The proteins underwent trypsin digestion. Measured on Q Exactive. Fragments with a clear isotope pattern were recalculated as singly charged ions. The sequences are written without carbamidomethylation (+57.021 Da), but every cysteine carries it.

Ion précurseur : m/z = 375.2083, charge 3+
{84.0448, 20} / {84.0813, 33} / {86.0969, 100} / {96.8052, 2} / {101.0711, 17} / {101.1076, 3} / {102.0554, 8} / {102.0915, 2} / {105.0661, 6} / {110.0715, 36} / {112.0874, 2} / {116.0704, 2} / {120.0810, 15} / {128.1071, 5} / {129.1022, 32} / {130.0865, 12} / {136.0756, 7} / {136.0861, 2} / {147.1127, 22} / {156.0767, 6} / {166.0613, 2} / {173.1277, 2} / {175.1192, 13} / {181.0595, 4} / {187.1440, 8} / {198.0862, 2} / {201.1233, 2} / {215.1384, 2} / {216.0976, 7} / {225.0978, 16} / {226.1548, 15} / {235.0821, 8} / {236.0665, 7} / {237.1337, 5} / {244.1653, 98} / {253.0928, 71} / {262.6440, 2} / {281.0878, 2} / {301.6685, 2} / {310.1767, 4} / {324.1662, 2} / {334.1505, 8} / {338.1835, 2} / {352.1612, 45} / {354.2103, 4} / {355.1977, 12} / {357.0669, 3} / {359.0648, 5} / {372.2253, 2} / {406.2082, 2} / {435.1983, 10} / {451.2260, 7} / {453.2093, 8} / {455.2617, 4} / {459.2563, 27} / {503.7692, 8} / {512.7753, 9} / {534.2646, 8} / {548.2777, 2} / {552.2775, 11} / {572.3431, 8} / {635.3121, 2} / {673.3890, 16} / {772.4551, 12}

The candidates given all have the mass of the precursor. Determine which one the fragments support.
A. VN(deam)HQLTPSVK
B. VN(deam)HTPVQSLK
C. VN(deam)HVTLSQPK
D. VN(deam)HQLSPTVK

Best fit: C

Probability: 0.99
Fragment ions:
147.1127	y1
244.1653	y2
372.2253	y3
459.2563	y4
572.3431	y5
673.3890	y6
772.4551	y7
455.2617	y8++
512.7753	y9++
352.1612	b3
451.2260	b4
552.2775	b5
129.1022	y1-H2O
130.0865	y1-NH3
226.1548	y2-H2O
355.1977	y3-NH3
503.7692	y9-H2O++
334.1505	b3-H2O
534.2646	b5-H2O
324.1662	a3
173.1277	int(VT-CO)
187.1440	int(TL-CO)
198.0862	int(SQ-H2O)
201.1233	int(VT)
215.1384	int(TL)
216.0976	int(SQ)
225.0978	int(N(deam)H-CO)
237.1337	int(HV)
253.0928	int(N(deam)H)
338.1835	int(HVT)
453.2093	int(N(deam)HVT)
84.0448	imm Q-NH3
84.0813	imm K-NH3
86.0969	imm L/I
101.0711	imm Q
101.1076	imm K
110.0715	imm H